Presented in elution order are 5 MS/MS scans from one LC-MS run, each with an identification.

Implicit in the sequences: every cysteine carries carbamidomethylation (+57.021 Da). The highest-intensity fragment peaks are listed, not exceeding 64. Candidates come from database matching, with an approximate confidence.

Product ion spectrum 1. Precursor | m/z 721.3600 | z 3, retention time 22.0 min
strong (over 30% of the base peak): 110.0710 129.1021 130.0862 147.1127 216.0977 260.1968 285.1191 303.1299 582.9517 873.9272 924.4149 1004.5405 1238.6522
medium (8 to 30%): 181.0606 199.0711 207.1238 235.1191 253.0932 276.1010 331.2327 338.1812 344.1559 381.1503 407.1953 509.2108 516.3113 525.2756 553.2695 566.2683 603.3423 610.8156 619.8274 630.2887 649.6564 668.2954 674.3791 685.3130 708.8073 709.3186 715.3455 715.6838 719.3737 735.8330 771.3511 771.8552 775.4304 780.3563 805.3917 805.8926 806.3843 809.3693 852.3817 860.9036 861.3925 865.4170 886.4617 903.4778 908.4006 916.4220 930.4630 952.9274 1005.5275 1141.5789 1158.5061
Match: SQSLHDQQPHTQTASGQALK
Estimated confidence: 99%
Modifications: none
Molecular formula: C89H144N30O33
Source protein: Tumor necrosis factor receptor superfamily member 16 (NGFR, P08138)
Fragment assignments:
mz,ion
216.0977,b2
147.1127,y1
285.1191,b3-H2O
129.1021,y1-H2O
303.1299,b3
924.4149,b8
130.0862,y1-NH3
873.9272,y16 2+
1004.5405,y10
110.0710,immonium H
260.1968,y2
1238.6522,y12
775.4304,y8
509.2108,int. HDQQ
715.6838,precursor-NH3 3+
619.8274,y12 2+
916.4220,b17 2+
903.4778,y9
207.1238,int. PH-CO
553.2695,b5
668.2954,b6
805.8926,y15 2+ isotope
674.3791,y7
331.2327,y3
235.1191,int. PH
603.3423,y6
852.3817,b16 2+
610.8156,y12-H2O 2+
805.3917,y15 2+
780.3563,b14 2+
1141.5789,y11
338.1812,int. SLH
685.3130,b12-H2O 2+
253.0932,int. HD
525.2756,a5
630.2887,b11 2+
344.1559,int. ASGQ
771.8552,b14-NH3 2+
516.3113,y5
735.8330,b13-H2O 2+
381.1503,int. HDQ
199.0711,b2-NH3
715.3455,precursor-H2O 3+
865.4170,y16-NH3 2+
886.4617,y9-NH3
649.6564,y18 3+
930.4630,y17 2+
1158.5061,b10
771.3511,b14-H2O 2+

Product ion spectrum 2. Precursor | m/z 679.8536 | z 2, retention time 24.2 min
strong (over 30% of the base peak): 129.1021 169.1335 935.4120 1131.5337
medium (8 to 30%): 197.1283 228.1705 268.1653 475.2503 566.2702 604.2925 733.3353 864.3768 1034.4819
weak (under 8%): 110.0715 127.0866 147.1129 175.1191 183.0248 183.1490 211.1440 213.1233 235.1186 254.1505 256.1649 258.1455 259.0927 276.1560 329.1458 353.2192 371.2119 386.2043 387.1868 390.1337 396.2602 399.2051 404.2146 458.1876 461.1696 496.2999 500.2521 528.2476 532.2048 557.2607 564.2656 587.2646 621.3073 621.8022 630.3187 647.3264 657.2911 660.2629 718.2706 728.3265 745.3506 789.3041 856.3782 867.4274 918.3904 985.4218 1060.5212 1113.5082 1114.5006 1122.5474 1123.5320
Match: VKPVAMEEAQEK
Estimated confidence: 99%
Modifications: none
Molecular formula: C58H99N15O20S
Source protein: S-arrestin (SAG, P10523)
Fragment assignments:
mz,ion
129.1021,y1-H2O
1131.5337,y10
935.4120,y8
169.1335,int. PV-CO
197.1283,int. PV
864.3768,y7
268.1653,int. PVA
1034.4819,y9
566.2702,y10 2+
475.2503,y4
604.2925,y5
733.3353,y6
228.1705,b2
657.2911,int. PVAMEE
404.2146,y3
630.3187,y11 2+
387.1868,y3-NH3
461.1696,int. AMEE
1114.5006,y10-NH3
528.2476,int. PVAME
258.1455,y2-H2O
386.2043,y3-H2O
147.1129,y1
399.2051,int. PVAM
621.8022,y11-NH3 2+
458.1876,int. EEAQ
329.1458,int. EAQ
396.2602,int. KPVA
276.1560,y2
587.2646,y5-NH3
211.1440,b2-NH3
621.3073,y11-H2O 2+
918.3904,y8-NH3
259.0927,int. EE
390.1337,int. MEE
557.2607,y10-H2O 2+
867.4274,b8-NH3

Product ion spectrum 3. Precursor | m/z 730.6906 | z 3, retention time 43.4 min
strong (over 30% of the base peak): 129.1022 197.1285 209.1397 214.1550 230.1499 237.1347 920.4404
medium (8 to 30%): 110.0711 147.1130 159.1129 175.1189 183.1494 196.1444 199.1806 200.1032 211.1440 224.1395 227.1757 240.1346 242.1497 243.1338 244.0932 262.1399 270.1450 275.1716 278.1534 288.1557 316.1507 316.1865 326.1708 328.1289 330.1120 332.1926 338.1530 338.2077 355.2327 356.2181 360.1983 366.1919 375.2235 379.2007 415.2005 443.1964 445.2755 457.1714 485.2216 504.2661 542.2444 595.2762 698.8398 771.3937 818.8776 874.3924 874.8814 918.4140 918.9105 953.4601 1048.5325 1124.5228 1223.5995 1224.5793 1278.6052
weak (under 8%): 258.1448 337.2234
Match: QLIAQDNETEKPIDSETKM
Estimated confidence: 99%
Modifications: none
Molecular formula: C91H152N24O36S
Source protein: Excitatory amino acid transporter 1 (SLC1A3, P43003)
Fragment assignments:
mz,ion
214.1550,a2
920.4404,y8
242.1497,b2
278.1534,y2
338.2077,b3-NH3
379.2007,y3
224.1395,b2-H2O
1124.5228,b10-H2O
1048.5325,y9
355.2327,b3
818.8776,y14 2+
316.1507,int. IDS
595.2762,y5
874.3924,y15-NH3 2+
918.9105,y16 2+ isotope
542.2444,int. PIDSE
326.1708,int. PID
918.4140,y16 2+
337.2234,b3-H2O

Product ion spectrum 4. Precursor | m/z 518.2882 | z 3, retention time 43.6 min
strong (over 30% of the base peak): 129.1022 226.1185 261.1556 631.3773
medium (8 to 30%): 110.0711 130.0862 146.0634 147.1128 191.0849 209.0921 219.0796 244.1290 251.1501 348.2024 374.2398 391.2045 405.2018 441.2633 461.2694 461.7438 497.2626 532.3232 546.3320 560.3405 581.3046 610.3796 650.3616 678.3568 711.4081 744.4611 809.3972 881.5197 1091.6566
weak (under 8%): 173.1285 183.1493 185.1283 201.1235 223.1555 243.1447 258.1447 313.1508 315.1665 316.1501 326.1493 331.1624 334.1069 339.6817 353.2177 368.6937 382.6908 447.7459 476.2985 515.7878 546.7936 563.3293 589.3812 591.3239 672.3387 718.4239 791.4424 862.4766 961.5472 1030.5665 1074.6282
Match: MSDKPLHLAVSLNK
Estimated confidence: 99%
Modifications: none
Molecular formula: C68H117N19O20S
Source protein: S-arrestin (SAG, P10523)
Fragment assignments:
mz,ion
129.1022,y1-H2O
261.1556,y2
631.3773,y6
244.1290,y2-NH3
191.0849,a2
461.2694,y4
147.1128,y1
744.4611,y7
130.0862,y1-NH3
405.2018,b7 2+
809.3972,b7
546.3320,y10 2+
1091.6566,y10
110.0711,immonium H
497.2626,b9 2+
560.3405,y5
441.2633,y8 2+
219.0796,b2
711.4081,y13 2+
348.2024,int. PLH
881.5197,y8
461.7438,b8 2+
532.3232,int. PLHLA
251.1501,int. LH
610.3796,y11 2+
374.2398,y3
581.3046,b11-H2O 2+
258.1447,int. AVS
173.1285,int. SL-CO
546.7936,b10 2+
201.1235,int. SL
1074.6282,y10-NH3
672.3387,b6
476.2985,int. KPLH
223.1555,int. LH-CO
313.1508,int. SDK-H2O
334.1069,b3
315.1665,int. SLN
185.1283,int. LA
243.1447,y2-H2O
331.1624,int. SDK

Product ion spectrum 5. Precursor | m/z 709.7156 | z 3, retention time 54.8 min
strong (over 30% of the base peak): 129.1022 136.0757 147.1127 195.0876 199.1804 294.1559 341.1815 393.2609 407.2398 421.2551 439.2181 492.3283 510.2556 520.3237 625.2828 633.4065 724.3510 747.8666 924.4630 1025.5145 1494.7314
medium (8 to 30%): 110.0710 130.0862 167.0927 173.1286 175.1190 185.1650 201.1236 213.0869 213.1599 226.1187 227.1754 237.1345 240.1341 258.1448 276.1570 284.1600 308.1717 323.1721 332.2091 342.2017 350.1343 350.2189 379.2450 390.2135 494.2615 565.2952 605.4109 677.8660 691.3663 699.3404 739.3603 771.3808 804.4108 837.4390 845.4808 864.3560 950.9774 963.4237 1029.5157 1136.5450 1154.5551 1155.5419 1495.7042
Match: IIGHVLPDKETSLVDAYEK
Estimated confidence: 99%
Modifications: none
Molecular formula: C96H155N23O31
Source protein: Dihydropyrimidinase-related protein 5 (DPYSL5, Q9BPU6)
Fragment assignments:
mz,ion
294.1559,int. GHV
129.1022,y1-H2O
199.1804,a2
520.3237,b5
195.0876,int. GH
407.2398,int. IGHV
1025.5145,y9
510.2556,y4
724.3510,y6
625.2828,y5
633.4065,b6
421.2551,b4
147.1127,y1
439.2181,y3
393.2609,a4
492.3283,a5
924.4630,y8
747.8666,y13 2+
136.0757,immonium Y
1494.7314,y13
341.1815,int. PDK
258.1448,y2-H2O
1154.5551,y10
130.0862,y1-NH3
167.0927,int. GH-CO
837.4390,y7
227.1754,b2
804.4108,y14 2+
276.1570,y2
308.1717,int. IGH
213.0869,int. PD
1136.5450,y10-H2O
110.0710,immonium H
185.1650,int. VL-CO
605.4109,a6
350.2189,int. HVL
739.3603,y13-NH3 2+
845.4808,b8
201.1236,int. SL
350.1343,int. DAY
237.1345,int. HV
213.1599,int. VL
950.9774,y17 2+
173.1286,int. SL-CO
699.3404,y12 2+

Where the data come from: The sample originates from Homo sapiens. Sample conditions: clinical group: histologically normal; time: adult; material: retina; extract: basic reversed-phase peptide fractionation; method: basic reversed-phase fractionation, LTQ Orbitrap Elite; fraction: 18. Fragmentation used: HCD.